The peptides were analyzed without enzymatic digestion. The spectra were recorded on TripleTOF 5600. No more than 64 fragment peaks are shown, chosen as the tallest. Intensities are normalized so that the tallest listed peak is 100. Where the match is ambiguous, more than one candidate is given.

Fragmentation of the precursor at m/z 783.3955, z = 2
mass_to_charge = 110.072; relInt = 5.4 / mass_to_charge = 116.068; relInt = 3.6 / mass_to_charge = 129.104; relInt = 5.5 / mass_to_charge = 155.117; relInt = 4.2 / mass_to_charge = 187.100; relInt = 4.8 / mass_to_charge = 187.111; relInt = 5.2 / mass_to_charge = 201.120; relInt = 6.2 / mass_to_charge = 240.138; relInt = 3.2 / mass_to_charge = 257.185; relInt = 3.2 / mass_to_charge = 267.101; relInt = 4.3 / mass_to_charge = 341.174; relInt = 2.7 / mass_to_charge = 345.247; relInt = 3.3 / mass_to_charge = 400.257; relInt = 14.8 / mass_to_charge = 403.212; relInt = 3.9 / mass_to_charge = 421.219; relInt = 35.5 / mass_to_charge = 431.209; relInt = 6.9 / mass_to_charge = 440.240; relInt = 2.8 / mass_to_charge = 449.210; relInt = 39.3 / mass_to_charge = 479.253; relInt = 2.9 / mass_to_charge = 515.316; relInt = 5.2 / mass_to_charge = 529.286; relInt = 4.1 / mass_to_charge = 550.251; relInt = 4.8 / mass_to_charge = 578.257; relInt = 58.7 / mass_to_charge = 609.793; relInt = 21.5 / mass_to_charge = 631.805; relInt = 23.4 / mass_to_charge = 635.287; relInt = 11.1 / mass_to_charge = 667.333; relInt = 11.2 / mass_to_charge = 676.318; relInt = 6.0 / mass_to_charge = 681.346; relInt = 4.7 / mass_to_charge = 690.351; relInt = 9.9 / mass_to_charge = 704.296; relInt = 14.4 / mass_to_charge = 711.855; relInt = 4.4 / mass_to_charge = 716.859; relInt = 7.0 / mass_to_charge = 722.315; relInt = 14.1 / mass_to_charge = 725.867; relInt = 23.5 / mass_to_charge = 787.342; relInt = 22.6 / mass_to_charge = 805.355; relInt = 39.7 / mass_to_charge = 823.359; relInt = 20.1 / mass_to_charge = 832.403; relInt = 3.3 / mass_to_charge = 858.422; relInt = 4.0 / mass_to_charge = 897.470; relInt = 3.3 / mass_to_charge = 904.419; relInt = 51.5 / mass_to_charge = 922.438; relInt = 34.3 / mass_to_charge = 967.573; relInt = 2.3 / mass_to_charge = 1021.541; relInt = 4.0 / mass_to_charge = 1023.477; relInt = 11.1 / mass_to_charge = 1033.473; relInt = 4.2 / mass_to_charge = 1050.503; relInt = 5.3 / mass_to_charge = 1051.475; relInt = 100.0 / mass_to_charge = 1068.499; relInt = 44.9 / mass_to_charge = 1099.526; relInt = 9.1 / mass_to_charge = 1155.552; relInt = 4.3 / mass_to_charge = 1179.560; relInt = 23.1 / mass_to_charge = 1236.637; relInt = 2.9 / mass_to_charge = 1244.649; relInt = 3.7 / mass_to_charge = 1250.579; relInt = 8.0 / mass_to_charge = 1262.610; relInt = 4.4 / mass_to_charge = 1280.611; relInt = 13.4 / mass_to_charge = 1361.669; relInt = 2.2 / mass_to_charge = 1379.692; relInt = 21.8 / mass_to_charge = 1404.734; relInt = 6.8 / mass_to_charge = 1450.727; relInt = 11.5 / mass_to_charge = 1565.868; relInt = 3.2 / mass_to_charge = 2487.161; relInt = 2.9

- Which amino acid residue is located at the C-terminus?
  It is proline (P).

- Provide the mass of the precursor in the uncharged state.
  It is 1564.776 Da, since (m/z − 1.00728) × 2 gives that value.

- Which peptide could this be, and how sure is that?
    (-17.03)-QVTHEGSTVEKTVAP (high, 99%)

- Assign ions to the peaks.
  110.072  Imm-H
116.068  y1
187.111  y2
400.257  KTVA internal
421.219  a4
431.209  b4-H2O
449.210  b4
515.316  y5
578.257  b5
631.805  b12-H2O++
635.287  b6
681.346  b13-H2O++
690.351  b13++
704.296  b7-H2O
716.859  b14-H2O++
722.315  b7
725.867  b14++
805.355  b8-H2O
823.359  b8
904.419  b9-H2O
922.438  b9
1023.477  a10
1033.473  b10-H2O
1051.475  b10
1179.560  b11
1236.637  y12-H2O
1262.610  b12-H2O
1280.611  b12
1361.669  b13-H2O
1379.692  b13
1450.727  b14

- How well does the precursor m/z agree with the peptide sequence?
  We calculate m/z 783.3939, so the error is +2.0 ppm.

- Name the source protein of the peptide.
  Immunoglobulin lambda-1 light chain (P0DOX8), residues 198 to 212 (shared; other genes: 5).

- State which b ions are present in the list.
  b4, b5, b6, b7, b8, b9, b10, b11, b12, b13 and b14.

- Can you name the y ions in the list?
  y1, y2 and y5.